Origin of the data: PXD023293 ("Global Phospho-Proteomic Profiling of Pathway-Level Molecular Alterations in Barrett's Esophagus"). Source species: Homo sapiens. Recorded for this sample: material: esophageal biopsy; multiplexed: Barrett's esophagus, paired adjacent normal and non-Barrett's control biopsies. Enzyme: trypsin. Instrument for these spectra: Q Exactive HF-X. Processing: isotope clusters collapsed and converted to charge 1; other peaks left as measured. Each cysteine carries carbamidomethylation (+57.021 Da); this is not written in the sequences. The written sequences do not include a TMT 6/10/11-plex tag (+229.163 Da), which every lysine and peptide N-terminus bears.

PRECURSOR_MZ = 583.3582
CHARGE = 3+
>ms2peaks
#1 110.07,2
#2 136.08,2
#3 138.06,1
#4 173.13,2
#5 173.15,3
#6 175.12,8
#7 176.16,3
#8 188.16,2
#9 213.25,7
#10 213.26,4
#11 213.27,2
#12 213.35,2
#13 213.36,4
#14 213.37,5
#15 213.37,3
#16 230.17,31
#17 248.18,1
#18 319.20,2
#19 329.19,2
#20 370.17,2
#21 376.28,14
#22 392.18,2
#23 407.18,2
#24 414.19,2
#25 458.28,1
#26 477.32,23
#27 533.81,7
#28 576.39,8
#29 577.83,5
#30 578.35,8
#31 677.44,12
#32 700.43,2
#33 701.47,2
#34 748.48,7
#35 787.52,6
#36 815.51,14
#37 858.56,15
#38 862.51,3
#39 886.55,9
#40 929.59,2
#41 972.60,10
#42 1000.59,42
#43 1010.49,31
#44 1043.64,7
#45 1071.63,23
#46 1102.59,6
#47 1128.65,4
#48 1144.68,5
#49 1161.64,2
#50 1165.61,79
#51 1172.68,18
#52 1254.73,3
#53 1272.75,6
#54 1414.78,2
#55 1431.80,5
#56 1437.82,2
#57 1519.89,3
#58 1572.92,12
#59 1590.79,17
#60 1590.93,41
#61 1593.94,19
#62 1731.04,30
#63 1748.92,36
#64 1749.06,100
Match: KGGNANATVTK (high)
PTMs: only the fixed ones | Theoretical neutral mass: 1747.0561 Da | Precursor error: -1.9 ppm | Backbone bonds with an ion: 9 of 10 | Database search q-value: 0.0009 | Taxon: Homo sapiens | Measured neutral mass: 1747.053 Da | Residues whose order the peaks leave open: none
Fragment ions:
b6 1000.59
cleaved tag 230.17
y2 477.32
b7 1071.63
b8 1172.68
a5 858.56
b4 815.51
y1 376.28
y4 677.44
a6 972.60
b5 886.55
y3 576.39
y5 748.48
a7 1043.64
a4 787.52
b8-H2O 2+ 577.83
a8 1144.68
y6 862.51
b3 701.47
y10 1161.64
y7-H2O 2+ 458.28